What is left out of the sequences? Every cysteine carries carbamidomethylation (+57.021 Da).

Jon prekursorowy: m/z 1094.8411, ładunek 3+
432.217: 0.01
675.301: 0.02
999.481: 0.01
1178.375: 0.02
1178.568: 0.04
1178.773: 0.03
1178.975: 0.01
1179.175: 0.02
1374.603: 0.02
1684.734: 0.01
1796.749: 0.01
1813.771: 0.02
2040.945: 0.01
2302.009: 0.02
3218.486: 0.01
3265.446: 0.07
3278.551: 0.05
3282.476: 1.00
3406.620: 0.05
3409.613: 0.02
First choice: ADNNFNKEQQNAFYEILN[-17.0265]M[+15.9949]PNLNEEQR - 35%; other - 65%
Precursor neutral mass: 3281.501 Da
Annotation:
y_3	432.22
y_5	675.30
y_8	999.48
b_12	1374.60
b_14	1684.73
b_15	1813.77
b_15-NH3	1796.75
parent	3282.48

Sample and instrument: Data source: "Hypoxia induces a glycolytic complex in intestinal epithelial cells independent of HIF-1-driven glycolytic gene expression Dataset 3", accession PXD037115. The sample material stems from Homo sapiens. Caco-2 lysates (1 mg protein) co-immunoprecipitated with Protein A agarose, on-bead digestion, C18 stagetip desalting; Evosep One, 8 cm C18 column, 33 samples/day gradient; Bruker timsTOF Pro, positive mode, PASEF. Sample details: strain: Caco-2; material: cells. Proteins were subjected to digestion with trypsin. Fragments with a clear isotope pattern were recalculated as singly charged ions.